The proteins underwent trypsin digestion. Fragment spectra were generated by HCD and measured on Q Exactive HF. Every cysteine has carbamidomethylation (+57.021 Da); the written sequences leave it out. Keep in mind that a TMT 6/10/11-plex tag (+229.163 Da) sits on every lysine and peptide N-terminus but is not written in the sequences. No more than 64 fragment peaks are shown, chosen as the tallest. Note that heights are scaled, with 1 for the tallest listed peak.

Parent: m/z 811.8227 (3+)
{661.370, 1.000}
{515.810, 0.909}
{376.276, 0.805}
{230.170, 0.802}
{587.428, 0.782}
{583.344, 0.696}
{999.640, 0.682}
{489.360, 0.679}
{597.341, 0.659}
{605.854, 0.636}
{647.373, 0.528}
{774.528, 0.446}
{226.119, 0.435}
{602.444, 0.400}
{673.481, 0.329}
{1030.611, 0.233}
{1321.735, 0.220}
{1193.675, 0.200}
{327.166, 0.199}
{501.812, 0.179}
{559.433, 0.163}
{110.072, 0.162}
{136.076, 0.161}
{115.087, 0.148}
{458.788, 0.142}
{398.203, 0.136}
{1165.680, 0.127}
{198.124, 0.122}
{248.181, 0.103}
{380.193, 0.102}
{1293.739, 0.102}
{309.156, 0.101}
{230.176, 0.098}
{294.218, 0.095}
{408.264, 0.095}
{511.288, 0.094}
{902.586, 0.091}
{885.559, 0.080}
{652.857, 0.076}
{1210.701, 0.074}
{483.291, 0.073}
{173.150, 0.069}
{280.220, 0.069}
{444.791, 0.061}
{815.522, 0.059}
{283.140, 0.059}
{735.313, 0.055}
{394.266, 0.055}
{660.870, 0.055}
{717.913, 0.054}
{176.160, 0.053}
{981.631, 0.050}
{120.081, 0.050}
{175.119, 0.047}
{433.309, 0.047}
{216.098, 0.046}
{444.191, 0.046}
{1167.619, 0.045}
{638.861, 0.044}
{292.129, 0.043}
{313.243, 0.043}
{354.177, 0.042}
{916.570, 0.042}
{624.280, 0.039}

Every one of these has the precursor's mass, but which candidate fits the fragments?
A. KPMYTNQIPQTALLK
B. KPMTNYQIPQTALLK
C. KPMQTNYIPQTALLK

B = KPMTNYQIPQTALLK. b and y ions matched: 16 for A, 20 for B and 14 for C.

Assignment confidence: 99%
Interpreted peaks: 376.276 is y1, 489.360 is y2, 602.444 is y3, 673.481 is y4, 774.528 is y5, 902.586 is y6, 999.640 is y7, 587.428 is b1, 294.218 is b1^2, 815.522 is b3, 408.264 is b3^2, 916.570 is b4, 458.788 is b4^2, 1030.611 is b5, 515.810 is b5^2, 1193.675 is b6, 597.341 is b6^2, 1321.735 is b7, 661.370 is b7^2, 717.913 is b8^2, 885.559 is y6-NH3, 981.631 is y7-H2O, 652.857 is b7-NH3^2, 559.433 is a1, 1165.680 is a6, 1293.739 is a7, 198.124 is internal PQ-CO, 216.098 is internal TN, 226.119 is internal PQ, 292.129 is internal YQ, 309.156 is internal PQT-H2O, 327.166 is internal PQT, 398.203 is internal PQTA, 444.191 is internal PMTN, 511.288 is internal PQTAL, 735.313 is internal PMTNYQ, 136.076 is imm. Y, 230.170 is tag ion